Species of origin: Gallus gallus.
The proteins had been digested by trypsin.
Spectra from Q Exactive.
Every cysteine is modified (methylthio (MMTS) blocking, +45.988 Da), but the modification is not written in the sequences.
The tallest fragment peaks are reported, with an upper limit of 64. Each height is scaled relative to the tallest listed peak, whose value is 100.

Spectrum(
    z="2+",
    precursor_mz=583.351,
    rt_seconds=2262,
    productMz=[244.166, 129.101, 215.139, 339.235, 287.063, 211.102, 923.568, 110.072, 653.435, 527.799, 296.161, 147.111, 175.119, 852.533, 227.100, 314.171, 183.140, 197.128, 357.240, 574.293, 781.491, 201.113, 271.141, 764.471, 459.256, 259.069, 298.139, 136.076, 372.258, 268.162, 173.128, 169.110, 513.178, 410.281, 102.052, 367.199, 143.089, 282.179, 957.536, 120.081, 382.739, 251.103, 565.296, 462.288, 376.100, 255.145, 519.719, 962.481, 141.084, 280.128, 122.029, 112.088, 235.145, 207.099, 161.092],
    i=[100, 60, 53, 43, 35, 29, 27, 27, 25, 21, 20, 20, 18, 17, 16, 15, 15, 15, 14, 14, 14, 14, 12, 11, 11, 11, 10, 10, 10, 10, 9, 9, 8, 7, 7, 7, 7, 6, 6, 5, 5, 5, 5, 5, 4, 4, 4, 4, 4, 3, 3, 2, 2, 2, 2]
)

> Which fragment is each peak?
y1 +K 147.111, y2 +P 244.166, y3 +K 372.258, y6 +APL 653.435, y7 +Q 781.491, y8 +A 852.533, y9 +A 923.568, y9++ 462.288, b3 +ELA 314.171, y1-H2O 129.101, y7-NH3 764.471, y7-NH3++ 382.739, b3-H2O 296.161, b4-H2O 367.199, a2 215.139, AAQ internal 271.141

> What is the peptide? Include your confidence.
ELAAQAPLKPK - 0.99